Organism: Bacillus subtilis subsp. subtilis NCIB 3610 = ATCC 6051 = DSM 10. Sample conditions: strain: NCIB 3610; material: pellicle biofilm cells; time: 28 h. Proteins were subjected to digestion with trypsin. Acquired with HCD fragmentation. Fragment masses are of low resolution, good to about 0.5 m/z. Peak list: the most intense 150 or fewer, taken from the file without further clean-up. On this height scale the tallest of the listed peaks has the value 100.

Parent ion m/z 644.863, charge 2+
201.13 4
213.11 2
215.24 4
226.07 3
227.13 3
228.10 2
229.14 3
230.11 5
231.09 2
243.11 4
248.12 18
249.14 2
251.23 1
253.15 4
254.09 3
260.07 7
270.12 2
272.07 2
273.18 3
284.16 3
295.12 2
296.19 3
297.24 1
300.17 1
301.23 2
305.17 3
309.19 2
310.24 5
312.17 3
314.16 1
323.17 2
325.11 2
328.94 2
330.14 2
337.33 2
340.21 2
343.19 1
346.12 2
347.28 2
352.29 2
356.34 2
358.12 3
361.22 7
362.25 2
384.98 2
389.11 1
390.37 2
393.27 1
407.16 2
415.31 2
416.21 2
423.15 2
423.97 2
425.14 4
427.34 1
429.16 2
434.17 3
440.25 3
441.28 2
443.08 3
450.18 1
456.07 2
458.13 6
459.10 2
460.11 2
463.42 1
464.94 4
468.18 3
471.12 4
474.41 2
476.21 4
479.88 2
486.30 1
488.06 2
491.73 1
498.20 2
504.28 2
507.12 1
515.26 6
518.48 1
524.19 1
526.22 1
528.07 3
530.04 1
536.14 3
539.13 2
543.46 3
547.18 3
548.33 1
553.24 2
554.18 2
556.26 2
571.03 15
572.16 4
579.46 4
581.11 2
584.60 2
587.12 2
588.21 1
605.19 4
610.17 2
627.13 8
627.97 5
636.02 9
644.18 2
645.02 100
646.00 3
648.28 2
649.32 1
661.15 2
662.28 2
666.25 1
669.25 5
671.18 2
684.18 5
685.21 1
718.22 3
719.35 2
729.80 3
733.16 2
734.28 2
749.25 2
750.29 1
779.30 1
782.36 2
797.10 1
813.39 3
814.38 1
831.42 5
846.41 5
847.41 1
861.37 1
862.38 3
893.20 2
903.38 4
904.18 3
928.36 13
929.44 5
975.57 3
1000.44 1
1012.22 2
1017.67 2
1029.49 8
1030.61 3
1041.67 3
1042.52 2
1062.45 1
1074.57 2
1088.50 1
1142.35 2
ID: MQK(but)LIEDITK, 90%
Modifications: butyrylation on K3
Molecular formula: C57H101N13O18S
Calculated mass: 1287.7108 Da
Cleavages seen: 7 of 9
Protein match: Large ribosomal subunit protein bL19 (rplS, O31742)
Residues: 1-10
Taxon: Bacillus subtilis
Order not shown by the fragments: M1-Q2, T9-K10
Fragment matches: 248.12 [y2], 571.03 [b4], 928.36 [b7], 636.02 [parent-18^2], 1029.49 [y8], 361.22 [y3], 260.07 [b2], 515.26 [y8^2], 458.13 [b3], 929.44 [b7 isotope], 831.42 [y7], 684.18 [b5], 605.19 [y5], 572.16 [b4 isotope], 476.21 [y4], 718.22 [y6], 1030.61 [y8 isotope], 813.39 [b6], 553.24 [b4-18], 459.10 [b3 isotope], 362.25 [y3 isotope], 685.21 [b5 isotope], 666.25 [b5-18], 343.19 [y3-18], 814.38 [b6 isotope]